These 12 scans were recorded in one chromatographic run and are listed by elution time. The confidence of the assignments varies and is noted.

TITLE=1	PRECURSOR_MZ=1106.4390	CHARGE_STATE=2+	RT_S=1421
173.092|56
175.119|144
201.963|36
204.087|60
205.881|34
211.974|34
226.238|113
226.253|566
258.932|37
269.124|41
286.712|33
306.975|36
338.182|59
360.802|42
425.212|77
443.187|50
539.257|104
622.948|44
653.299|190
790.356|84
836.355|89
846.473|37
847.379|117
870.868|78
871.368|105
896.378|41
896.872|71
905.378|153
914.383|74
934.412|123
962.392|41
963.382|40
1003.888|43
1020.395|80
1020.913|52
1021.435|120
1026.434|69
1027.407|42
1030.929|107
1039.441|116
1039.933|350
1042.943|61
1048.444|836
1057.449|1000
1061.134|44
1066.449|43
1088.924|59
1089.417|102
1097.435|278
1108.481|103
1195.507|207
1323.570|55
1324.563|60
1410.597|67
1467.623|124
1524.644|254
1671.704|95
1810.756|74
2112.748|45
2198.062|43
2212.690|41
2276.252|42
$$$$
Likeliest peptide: TANSS(+79.97)FGGSQSSSSGHNNSYR (90%); else TANS(+79.97)SFGGSQSSSSGHNNSYR (10%)
Positional isomers that this scan does not fully resolve.
Molecular formula: C84H127N30O39P; Calculated monoisotopic mass: 2210.8614 Da; Bond coverage: 18 of 20; Order not fixed by the main ion series: T1-A2, S4-S5
Identified fragments under the best match: 1057.449 = prec-H3PO4²⁺ | 1097.435 = prec-H2O²⁺ | 1524.644 = y(15) | 1195.507 = y(11) | 653.299 = y(5) | 175.119 = y(1) | 1467.623 = y(14) | 934.412 = y(8) | 1021.435 = y(9) | 847.379 = y(7) | 871.368 = y(17)-H3PO4²⁺ M+1 | 539.257 = y(4) | 1108.481 = y(10) | 1671.704 = y(16) | 836.355 = y(16)²⁺ | 790.356 = y(6) | 1020.395 = y(19)²⁺ | 870.868 = y(17)-H3PO4²⁺ | 425.212 = y(3) | 914.383 = y(18)-H3PO4²⁺ | 1410.597 = y(13) | 1324.563 = y(12) M+1 | 338.182 = y(2) | 173.092 = b(2) | 1323.570 = y(12) | 443.187 = b(5)-H3PO4 | 269.124 = b(3)-H2O | 963.382 = y(18)²⁺

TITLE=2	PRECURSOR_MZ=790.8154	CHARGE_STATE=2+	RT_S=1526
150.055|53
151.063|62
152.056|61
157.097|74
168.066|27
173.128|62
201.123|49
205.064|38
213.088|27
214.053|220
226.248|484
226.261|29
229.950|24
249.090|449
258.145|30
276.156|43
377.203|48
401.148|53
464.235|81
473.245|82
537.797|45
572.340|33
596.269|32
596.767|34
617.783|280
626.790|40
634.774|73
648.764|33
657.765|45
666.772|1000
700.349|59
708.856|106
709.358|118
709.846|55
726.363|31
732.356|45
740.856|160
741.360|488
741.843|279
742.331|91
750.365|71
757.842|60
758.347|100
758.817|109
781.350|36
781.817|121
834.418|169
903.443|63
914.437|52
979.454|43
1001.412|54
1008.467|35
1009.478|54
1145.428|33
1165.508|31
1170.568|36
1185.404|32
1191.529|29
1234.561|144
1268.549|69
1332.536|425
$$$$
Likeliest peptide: TM(+15.99)PSM(+15.99)S(+79.97)PSSVSTEK (90%)
Molecular formula: C59H102N15O29PS2; Calculated monoisotopic mass: 1579.6147 Da; Bond coverage: 6 of 13; Order not fixed by the main ion series: T1-M2, P3-M5, P7-V10, E13-K14
Identified fragments: 666.772 = y(12)²⁺ | 249.090 = b(2) | 1332.536 = y(12) | 617.783 = y(12)-H3PO4²⁺ | 834.418 = y(8) | 1234.561 = y(12)-H3PO4 | 758.817 = prec-CH4SO²⁺ | 464.235 = y(4) | 634.774 = y(12)-CH4SO²⁺ | 903.443 = y(9)-H3PO4 | 1001.412 = y(9) | 377.203 = y(3) | 657.765 = y(12)-H2O²⁺ | 276.156 = y(2) | 258.145 = y(2)-H2O

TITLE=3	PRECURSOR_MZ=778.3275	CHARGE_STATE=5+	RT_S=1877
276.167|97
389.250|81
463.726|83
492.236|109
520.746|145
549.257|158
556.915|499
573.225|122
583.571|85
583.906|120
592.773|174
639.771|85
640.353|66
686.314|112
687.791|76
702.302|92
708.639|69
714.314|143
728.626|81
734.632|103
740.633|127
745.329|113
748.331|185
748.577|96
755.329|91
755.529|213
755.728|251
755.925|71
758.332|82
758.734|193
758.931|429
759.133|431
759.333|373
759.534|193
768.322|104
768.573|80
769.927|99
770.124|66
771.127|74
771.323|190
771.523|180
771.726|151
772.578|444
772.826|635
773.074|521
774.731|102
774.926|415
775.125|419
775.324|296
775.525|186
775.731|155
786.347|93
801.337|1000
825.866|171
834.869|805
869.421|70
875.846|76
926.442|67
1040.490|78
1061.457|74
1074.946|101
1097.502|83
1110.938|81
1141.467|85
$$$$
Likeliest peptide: DRDADIDPNEHS(+79.97)SAGKDQSTPGSGGESGGGGGGDNHITR (25%); else DRDADIDPNEHSSAGKDQST(+79.97)PGSGGESGGGGGGDNHITR (25%); else DRDADIDPNEHSS(+79.97)AGKDQSTPGSGGESGGGGGGDNHITR (25%); else DRDADIDPNEHSSAGKDQS(+79.97)TPGSGGESGGGGGGDNHITR (15%)
Positional isomers that this scan does not fully resolve.
Identified fragments under the best match: 801.337 = b(7) | 834.869 = y(19)²⁺ | 556.915 = y(19)³⁺ | 759.133 = prec-H3PO4⁵⁺ M+2 | 758.931 = prec-H3PO4⁵⁺ M+1 | 775.125 = prec-NH3⁵⁺ M+1 | 774.926 = prec-NH3⁵⁺ | 759.333 = prec-H3PO4⁵⁺ M+3 | 775.324 = prec-NH3⁵⁺ M+2 | 758.734 = prec-H3PO4⁵⁺ | 775.525 = prec-NH3⁵⁺ M+3 | 592.773 = y(13)²⁺ | 825.866 = y(19)-H2O²⁺ | 549.257 = y(12)²⁺ | 520.746 = y(11)²⁺ | 714.314 = y(16)²⁺ | 740.633 = b(20)³⁺ | 573.225 = b(5) | 686.314 = b(6) | 492.236 = y(10)²⁺ | 774.731 = prec-H2O⁵⁺ | 276.167 = y(2) | 786.347 = y(18)²⁺ | 639.771 = b(11)²⁺ | 1141.467 = b(10) | 463.726 = y(9)²⁺ | 1097.502 = y(12) | 389.250 = y(3) | 1040.490 = y(11) | 1061.457 = b(20)-H3PO4²⁺ | 869.421 = y(8) | 926.442 = y(9) | 640.353 = y(5)

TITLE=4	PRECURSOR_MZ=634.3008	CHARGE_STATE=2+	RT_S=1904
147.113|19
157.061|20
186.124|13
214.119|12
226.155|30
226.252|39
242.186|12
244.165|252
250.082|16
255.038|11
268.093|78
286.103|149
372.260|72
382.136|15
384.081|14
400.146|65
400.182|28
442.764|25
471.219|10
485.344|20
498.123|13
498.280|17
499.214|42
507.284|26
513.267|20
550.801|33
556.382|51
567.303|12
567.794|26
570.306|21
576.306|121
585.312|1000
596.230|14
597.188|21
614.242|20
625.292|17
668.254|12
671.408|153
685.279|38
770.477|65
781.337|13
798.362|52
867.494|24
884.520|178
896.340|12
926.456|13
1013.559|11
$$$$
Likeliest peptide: S(+79.97)SENVDALKPK (90%); else SS(+79.97)ENVDALKPK (5%)
Positional isomers that this scan does not fully resolve.
Molecular formula: C50H87N14O22P; Calculated monoisotopic mass: 1266.5857 Da; Bond coverage: 10 of 10; Order not fixed by the main ion series: none
Identified fragments under the best match: 585.312 = prec-H3PO4²⁺ | 244.165 = y(2) | 884.520 = y(8) | 671.408 = y(6) | 286.103 = b(3)-H3PO4 | 372.260 = y(3) | 400.146 = b(4)-H3PO4 | 770.477 = y(7) | 798.362 = b(8)-H3PO4 | 556.382 = y(5) | 499.214 = b(5)-H3PO4 | 685.279 = b(7)-H3PO4 | 550.801 = y(10)²⁺ | 226.155 = y(2)-H2O | 400.182 = int. NVDA | 507.284 = y(9)²⁺ | 442.764 = y(8)²⁺ | 867.494 = y(8)-NH3 | 597.188 = b(5) | 157.061 = b(2)-H3PO4 | 485.344 = y(4) | 614.242 = b(6)-H3PO4 | 147.113 = y(1) | 625.292 = prec-H2O²⁺ | 498.280 = y(9)-H2O²⁺ | 384.081 = b(3) | 926.456 = b(9)-H3PO4 | 186.124 = int. NV-CO | 498.123 = b(4) | 896.340 = b(8) | 242.186 = int. LK | 214.119 = int. NV | 1013.559 = y(9) | 255.038 = b(2)

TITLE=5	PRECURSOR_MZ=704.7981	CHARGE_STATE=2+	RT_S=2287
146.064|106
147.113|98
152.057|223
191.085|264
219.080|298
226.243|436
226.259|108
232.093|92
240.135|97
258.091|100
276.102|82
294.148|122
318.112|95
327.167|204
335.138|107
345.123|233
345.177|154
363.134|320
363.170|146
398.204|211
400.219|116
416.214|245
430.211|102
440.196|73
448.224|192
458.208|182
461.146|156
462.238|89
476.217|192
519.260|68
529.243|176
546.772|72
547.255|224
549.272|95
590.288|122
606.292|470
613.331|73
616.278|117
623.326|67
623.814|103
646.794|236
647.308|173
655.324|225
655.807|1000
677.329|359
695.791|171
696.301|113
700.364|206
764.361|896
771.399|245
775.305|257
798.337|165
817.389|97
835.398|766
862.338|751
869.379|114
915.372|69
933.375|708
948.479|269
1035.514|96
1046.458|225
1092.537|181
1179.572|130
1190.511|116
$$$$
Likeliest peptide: MSGSLASAGSVS(+79.97)M(+15.99)K (99%)
Molecular formula: C52H94N15O24PS2; Calculated monoisotopic mass: 1407.5775 Da; Bond coverage: 9 of 13; Order not fixed by the main ion series: M1-S2, A8-V11
Identified fragments: 655.807 = prec-H3PO4²⁺ | 764.361 = y(8)-H3PO4 | 835.398 = y(9)-H3PO4 | 862.338 = y(8) | 933.375 = y(9) | 606.292 = y(6)-H3PO4 | 677.329 = y(7)-H3PO4 | 363.134 = b(4) | 219.080 = b(2) | 948.479 = y(10)-H3PO4 | 191.085 = a(2) | 775.305 = y(7) | 345.123 = b(4)-H2O | 1046.458 = y(10) | 547.255 = b(6) | 476.217 = b(5) | 448.224 = a(5) | 458.208 = b(5)-H2O | 1092.537 = y(12)-H3PO4 | 529.243 = b(6)-H2O | 695.791 = prec-H2O²⁺ | 798.337 = y(8)-CH4SO | 461.146 = y(3) | 345.177 = int. SGSL | 363.170 = y(3)-H3PO4 | 1179.572 = y(13)-H3PO4 | 590.288 = y(13)-H3PO4²⁺ | 294.148 = y(2) | 616.278 = b(7)-H2O | 1190.511 = y(12) | 869.379 = y(9)-CH4SO | 335.138 = a(4) | 258.091 = b(3)-H2O | 147.113 = y(1) | 1035.514 = y(11)-H3PO4 | 549.272 = y(5)-H3PO4 | 232.093 = int. SGS | 462.238 = y(4)-H3PO4 | 276.102 = b(3) | 546.772 = y(12)-H3PO4²⁺ | 915.372 = y(9)-H2O | 519.260 = a(6)

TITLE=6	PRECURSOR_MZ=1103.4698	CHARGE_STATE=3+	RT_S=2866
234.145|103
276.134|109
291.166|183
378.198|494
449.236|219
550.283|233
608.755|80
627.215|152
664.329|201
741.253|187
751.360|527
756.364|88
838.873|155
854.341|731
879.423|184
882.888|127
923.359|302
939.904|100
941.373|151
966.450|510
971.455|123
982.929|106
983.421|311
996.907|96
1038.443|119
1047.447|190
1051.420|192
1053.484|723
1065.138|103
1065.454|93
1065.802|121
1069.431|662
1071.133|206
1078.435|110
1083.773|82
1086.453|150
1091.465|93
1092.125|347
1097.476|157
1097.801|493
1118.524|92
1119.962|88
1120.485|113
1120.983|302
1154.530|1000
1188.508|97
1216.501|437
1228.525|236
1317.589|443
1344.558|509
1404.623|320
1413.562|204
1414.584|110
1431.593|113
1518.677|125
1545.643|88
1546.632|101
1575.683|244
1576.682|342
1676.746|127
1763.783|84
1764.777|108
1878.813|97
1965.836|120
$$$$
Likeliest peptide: SRS(+79.97)SENLSQFQSNSTGNSYTSSQSNTASGSK (55%); else SRSS(+79.97)ENLSQFQSNSTGNSYTSSQSNTASGSK (40%)
Positional isomers that this scan does not fully resolve.
Identified fragments under the best match: 1154.530 = y(12) | 854.341 = b(7) | 1053.484 = y(11) | 1069.431 = b(9) | 751.360 = y(8) | 966.450 = y(10) | 1344.558 = b(11) | 378.198 = y(4) | 1097.801 = prec-NH3³⁺ | 1317.589 = y(13) | 1216.501 = b(10) | 1576.682 = y(16) M+1 | 1404.623 = y(14) | 923.359 = b(8)-H2O | 1575.683 = y(16) | 550.283 = y(6) | 449.236 = y(5) | 664.329 = y(7) | 1051.420 = b(9)-H2O | 741.253 = b(6) | 879.423 = y(9) | 291.166 = y(3) | 1097.476 = prec-H2O³⁺ | 838.873 = y(17)²⁺ | 627.215 = b(5) | 941.373 = b(8) | 1676.746 = y(17) | 1518.677 = y(15) | 971.455 = b(9)-H3PO4 | 1038.443 = y(21)-NH3²⁺ | 1431.593 = b(12) | 1120.485 = y(22)²⁺ | 276.134 = int. QF | 1764.777 = y(18) M+1 | 982.929 = y(20)²⁺ | 234.145 = y(2) | 1188.508 = a(10) | 1118.524 = b(10)-H3PO4 | 1545.643 = b(13) | 1119.962 = b(20)-NH3²⁺ | 756.364 = b(7)-H3PO4 | 1763.783 = y(18) | 608.755 = b(10)²⁺

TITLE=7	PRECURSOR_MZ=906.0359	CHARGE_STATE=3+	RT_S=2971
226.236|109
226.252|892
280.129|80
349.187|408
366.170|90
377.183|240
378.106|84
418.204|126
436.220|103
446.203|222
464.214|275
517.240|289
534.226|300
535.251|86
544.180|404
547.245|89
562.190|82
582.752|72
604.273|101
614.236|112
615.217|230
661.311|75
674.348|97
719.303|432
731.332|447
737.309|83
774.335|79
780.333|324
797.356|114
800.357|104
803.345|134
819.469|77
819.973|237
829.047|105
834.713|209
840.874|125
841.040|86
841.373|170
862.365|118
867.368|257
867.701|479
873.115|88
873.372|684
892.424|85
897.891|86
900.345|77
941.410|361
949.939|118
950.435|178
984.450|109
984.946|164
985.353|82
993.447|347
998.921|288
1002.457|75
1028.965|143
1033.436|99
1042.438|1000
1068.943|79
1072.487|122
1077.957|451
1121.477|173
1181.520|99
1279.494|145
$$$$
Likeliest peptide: (-17.03)-QVS(+79.97)PSASDSNSRPLNQSS(+79.97)PSEQDR (90%); else (-17.03)-QVS(+79.97)PSASDSNSRPLNQS(+79.97)SPSEQDR (10%)
Positional isomers that this scan does not fully resolve.
Molecular formula: C101H164N34O50P2; Calculated monoisotopic mass: 2715.0811 Da; Bond coverage: 15 of 23; Order not fixed by the main ion series: Q1-S3, P13-L14, N15-Q16, S17-S18, P19-S20, Q22-R24
Identified fragments under the best match: 1042.438 = y(18)²⁺ | 873.372 = prec-H3PO4³⁺ | 1077.957 = y(19)²⁺ | 731.332 = y(6) | 719.303 = y(12)²⁺ | 544.180 = b(5)-H2O | 941.410 = y(16)²⁺ | 993.447 = y(18)-H3PO4²⁺ | 780.333 = y(21)³⁺ | 998.921 = y(17)²⁺ | 464.214 = b(5)-H3PO4 | 377.183 = b(4)-H3PO4 | 615.217 = b(6)-H2O | 950.435 = y(17)-H3PO4²⁺ M+1 | 1121.477 = y(20)²⁺ | 841.373 = y(14)²⁺ M+1 | 1279.494 = b(12) | 1028.965 = y(19)-H3PO4²⁺ | 418.204 = y(3) | 840.874 = y(14)²⁺ | 1072.487 = y(20)-H3PO4²⁺ | 949.939 = y(17)-H3PO4²⁺ | 797.356 = y(13)²⁺ | 614.236 = y(10)²⁺ | 800.357 = y(7)-H3PO4 | 1033.436 = y(18)-H2O²⁺ | 1181.520 = b(12)-H3PO4 | 366.170 = y(6)²⁺ | 547.245 = y(4) | 535.251 = b(6)-H3PO4 | 897.891 = y(15)²⁺ | 892.424 = y(16)-H3PO4²⁺ | 378.106 = b(3) | 737.309 = b(8)-H3PO4 | 985.353 = y(8) | 562.190 = b(5) | 280.129 = b(3)-H3PO4 | 1068.943 = y(19)-H2O²⁺

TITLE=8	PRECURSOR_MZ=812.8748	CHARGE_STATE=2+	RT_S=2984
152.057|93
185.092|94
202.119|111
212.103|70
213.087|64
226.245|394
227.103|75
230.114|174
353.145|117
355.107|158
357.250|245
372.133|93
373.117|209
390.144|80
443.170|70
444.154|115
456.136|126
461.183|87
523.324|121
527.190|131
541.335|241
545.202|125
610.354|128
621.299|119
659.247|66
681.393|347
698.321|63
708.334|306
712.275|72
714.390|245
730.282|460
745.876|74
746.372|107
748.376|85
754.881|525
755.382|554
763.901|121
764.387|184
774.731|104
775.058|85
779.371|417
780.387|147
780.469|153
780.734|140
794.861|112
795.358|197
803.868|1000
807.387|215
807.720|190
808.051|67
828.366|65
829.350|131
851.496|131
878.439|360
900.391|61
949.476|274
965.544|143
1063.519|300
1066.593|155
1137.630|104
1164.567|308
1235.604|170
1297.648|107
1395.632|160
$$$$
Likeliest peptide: QTC(+57.02)ATNAVASPS(+79.97)PLK (70%); else QTC(+57.02)ATNAVAS(+79.97)PSPLK (30%)
Positional isomers that this scan does not fully resolve.
Identified fragments under the best match: 803.868 = prec-H2O²⁺ | 730.282 = b(7)-NH3 | 779.371 = y(7) | 878.439 = y(8) | 681.393 = y(7)-H3PO4 | 1164.567 = y(11) | 708.334 = y(6) | 1063.519 = y(10) | 949.476 = y(9) | 357.250 = y(3) | 373.117 = b(3)-NH3 | 230.114 = b(2) | 1235.604 = y(12) | 1395.632 = y(13) | 1066.593 = y(11)-H3PO4 | 780.469 = y(8)-H3PO4 | 965.544 = y(10)-H3PO4 | 851.496 = y(9)-H3PO4 | 829.350 = b(8)-NH3 | 610.354 = y(6)-H3PO4 | 545.202 = b(5)-NH3 | 523.324 = y(5)-H3PO4 | 621.299 = y(5) | 444.154 = b(4)-NH3 | 202.119 = a(2) | 1297.648 = y(13)-H3PO4 | 1137.630 = y(12)-H3PO4 | 185.092 = int. SP | 372.133 = b(3)-H2O | 461.183 = b(4) | 390.144 = b(3) | 443.170 = b(4)-H2O | 212.103 = b(2)-H2O | 659.247 = b(6)-NH3 | 828.366 = b(8)-H2O | 213.087 = b(2)-NH3 | 698.321 = y(13)²⁺ | 900.391 = b(9)-NH3

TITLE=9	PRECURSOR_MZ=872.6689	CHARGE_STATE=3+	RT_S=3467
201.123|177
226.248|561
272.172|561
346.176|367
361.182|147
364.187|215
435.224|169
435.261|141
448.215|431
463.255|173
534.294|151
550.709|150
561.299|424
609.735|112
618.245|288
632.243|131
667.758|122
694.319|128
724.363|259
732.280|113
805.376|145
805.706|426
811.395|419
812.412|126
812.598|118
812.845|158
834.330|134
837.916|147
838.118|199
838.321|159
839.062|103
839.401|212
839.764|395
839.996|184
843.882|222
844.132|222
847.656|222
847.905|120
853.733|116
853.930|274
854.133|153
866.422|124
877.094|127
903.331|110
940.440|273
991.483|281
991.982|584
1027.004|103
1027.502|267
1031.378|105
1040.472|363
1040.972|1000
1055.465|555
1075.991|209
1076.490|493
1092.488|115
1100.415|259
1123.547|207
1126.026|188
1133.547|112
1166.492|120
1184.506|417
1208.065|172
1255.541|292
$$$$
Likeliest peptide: DANKDEDDQS(+79.97)YAEDESYLSGER (98%)
Molecular formula: C102H151N28O51P; Calculated monoisotopic mass: 2614.9821 Da; Bond coverage: 11 of 21; Order not fixed by the main ion series: A2-D8, Q9-Y11, G20-R22
Identified fragments: 1055.465 = y(9) | 448.215 = y(4) | 561.299 = y(5) | 811.395 = y(7) | 1184.506 = y(10) | 346.176 = int. SYL-H2O | 1255.541 = y(11) | 940.440 = y(8) | 1100.415 = b(10)-H3PO4 | 724.363 = y(6) | 364.187 = int. SYL | 550.709 = b(10)-H3PO4²⁺ | 361.182 = y(3) | 834.330 = y(21)³⁺ | 632.243 = b(11)-H3PO4²⁺ | 667.758 = b(12)-H3PO4²⁺ | 1166.492 = y(10)-H2O | 732.280 = b(13)-H3PO4²⁺ | 903.331 = b(8)

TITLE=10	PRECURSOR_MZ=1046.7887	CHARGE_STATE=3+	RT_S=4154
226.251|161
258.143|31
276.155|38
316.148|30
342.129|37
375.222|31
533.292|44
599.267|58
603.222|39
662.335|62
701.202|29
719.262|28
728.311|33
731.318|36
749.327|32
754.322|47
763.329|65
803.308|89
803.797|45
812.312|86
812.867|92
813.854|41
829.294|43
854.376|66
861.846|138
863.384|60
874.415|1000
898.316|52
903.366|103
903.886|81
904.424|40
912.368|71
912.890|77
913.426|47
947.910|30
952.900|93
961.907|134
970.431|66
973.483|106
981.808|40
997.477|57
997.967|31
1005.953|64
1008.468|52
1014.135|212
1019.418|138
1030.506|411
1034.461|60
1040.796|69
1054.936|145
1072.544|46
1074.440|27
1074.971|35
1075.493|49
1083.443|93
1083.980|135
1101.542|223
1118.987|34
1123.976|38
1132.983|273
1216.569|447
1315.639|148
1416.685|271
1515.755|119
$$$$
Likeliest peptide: STDS(+79.97)TEKS(+79.97)PSKESVVTVDAGVPDESAVEK (35%); else ST(+79.97)DSTEKS(+79.97)PSKESVVTVDAGVPDESAVEK (25%); else S(+79.97)TDSTEKS(+79.97)PSKESVVTVDAGVPDESAVEK (10%); else STDST(+79.97)EKS(+79.97)PSKESVVTVDAGVPDESAVEK (5%)
Positional isomers that this scan does not fully resolve.
Identified fragments under the best match: 874.415 = y(8) | 1216.569 = y(12) | 1030.506 = y(10) | 1132.983 = b(21)²⁺ | 1416.685 = y(14) | 1101.542 = y(11) | 1014.135 = prec-H3PO4³⁺ | 1315.639 = y(13) | 1054.936 = b(19)²⁺ | 1019.418 = b(18)²⁺ | 861.846 = b(15)²⁺ | 961.907 = b(17)²⁺ | 1515.755 = y(15) | 973.483 = y(9) | 903.366 = b(16)-H2O²⁺ | 952.900 = b(17)-H2O²⁺ | 1083.443 = b(20)²⁺ | 803.308 = b(14)-H2O²⁺ | 812.312 = b(14)²⁺ | 912.368 = b(16)²⁺ | 1040.796 = prec-H2O³⁺ | 970.431 = b(18)-H3PO4²⁺ | 763.329 = b(14)-H3PO4²⁺ | 1005.953 = b(19)-H3PO4²⁺ | 662.335 = y(6) | 863.384 = b(16)-H3PO4²⁺ | 1034.461 = b(20)-H3PO4²⁺ | 599.267 = int. PDESAV | 898.316 = b(8)-H3PO4 | 803.797 = b(14)-NH3²⁺ | 533.292 = y(5) | 829.294 = b(7) | 603.222 = b(6)-H3PO4 | 1123.976 = b(21)-H2O²⁺ | 276.155 = y(2) | 342.129 = int. PDE | 731.318 = b(7)-H3PO4 | 375.222 = y(3) | 258.143 = y(2)-H2O | 316.148 = int. ESV | 701.202 = b(6) | 719.262 = b(12)²⁺ | 1074.440 = b(20)-H2O²⁺

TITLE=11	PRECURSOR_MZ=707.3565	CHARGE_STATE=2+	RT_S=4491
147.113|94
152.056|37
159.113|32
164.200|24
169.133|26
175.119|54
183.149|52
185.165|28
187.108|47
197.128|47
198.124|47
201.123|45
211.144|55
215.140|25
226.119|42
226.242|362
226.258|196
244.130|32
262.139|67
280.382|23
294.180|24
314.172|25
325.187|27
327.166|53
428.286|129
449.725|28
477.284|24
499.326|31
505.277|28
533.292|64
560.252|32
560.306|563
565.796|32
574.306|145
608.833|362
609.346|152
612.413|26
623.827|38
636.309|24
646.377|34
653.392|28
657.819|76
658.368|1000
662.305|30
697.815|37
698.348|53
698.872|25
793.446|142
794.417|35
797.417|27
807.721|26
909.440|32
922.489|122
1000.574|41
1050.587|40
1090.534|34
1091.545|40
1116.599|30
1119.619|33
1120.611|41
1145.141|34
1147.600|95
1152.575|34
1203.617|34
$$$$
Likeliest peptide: VPS(+79.97)KEFLSALDK (99%)
Molecular formula: C61H101N14O22P; Calculated monoisotopic mass: 1412.6952 Da; Bond coverage: 9 of 11; Order not fixed by the main ion series: S8-L10
Identified fragments: 658.368 = prec-H3PO4²⁺ | 560.306 = y(10)-H3PO4²⁺ | 608.833 = y(11)-H3PO4²⁺ | 793.446 = y(7) | 922.489 = y(8) | 147.113 = y(1) | 657.819 = y(11)²⁺ | 262.139 = y(2) | 533.292 = y(5) | 698.348 = prec-H2O²⁺ | 197.128 = b(2) | 201.123 = int. LS | 1050.587 = y(9) | 646.377 = y(6) | 1152.575 = b(10) | 244.130 = y(2)-H2O | 169.133 = a(2)

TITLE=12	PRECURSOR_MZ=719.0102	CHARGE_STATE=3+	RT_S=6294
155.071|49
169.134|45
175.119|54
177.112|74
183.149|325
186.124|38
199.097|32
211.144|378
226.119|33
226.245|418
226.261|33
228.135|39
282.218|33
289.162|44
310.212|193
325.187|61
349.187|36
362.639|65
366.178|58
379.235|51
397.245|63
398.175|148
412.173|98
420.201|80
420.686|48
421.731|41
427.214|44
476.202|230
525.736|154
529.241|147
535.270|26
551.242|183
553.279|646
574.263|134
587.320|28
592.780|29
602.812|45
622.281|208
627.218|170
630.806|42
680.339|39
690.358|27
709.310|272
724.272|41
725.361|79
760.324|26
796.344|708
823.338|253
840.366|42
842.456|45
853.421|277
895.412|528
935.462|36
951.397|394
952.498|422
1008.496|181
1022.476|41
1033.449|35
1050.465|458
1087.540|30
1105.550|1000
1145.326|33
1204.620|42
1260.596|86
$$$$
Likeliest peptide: YPQS(+79.97)APVQVPLVSSAMMNR (80%); else PYQS(+79.97)APVQVPLVSSAMMNR (20%)
The peaks leave doubt about the order of one residue pair.
Identified fragments under the best match: 1105.550 = y(10) | 796.344 = y(7) | 553.279 = y(10)²⁺ | 895.412 = y(8) | 1050.465 = b(9) | 951.397 = b(8) | 211.144 = int. PL | 183.149 = int. PL-CO | 853.421 = b(8)-H3PO4 | 709.310 = y(6) | 823.338 = b(7) | 622.281 = y(5) | 310.212 = int. VPL | 551.242 = y(4) | 1008.496 = y(9) | 627.218 = b(5) | 529.241 = b(5)-H3PO4 | 1260.596 = b(11) | 420.201 = y(3) | 725.361 = b(7)-H3PO4 | 397.245 = int. PLVS | 325.187 = int. PVQ | 175.119 = y(1) | 602.812 = y(11)²⁺ | 289.162 = y(2) | 1204.620 = y(11) | 724.272 = b(6) | 1022.476 = a(9) | 228.135 = int. VQ | 1033.449 = b(9)-NH3 | 226.119 = int. PQ | 1087.540 = y(10)-H2O

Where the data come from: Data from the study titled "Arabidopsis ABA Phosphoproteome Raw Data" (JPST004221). Species: Arabidopsis thaliana. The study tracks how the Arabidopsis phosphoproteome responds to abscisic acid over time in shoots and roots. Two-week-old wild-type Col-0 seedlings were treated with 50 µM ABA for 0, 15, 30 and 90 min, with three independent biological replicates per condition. Experimental condition: strain: Col-0; genotype: wild type; material: root; treatment: abscisic acid (ABA); dose: 50 µM; time: 0 min; extract: phosphopeptide enrichment (HAMMOC). Proteolysis: trypsin. Acquisition: HCD on Q Exactive.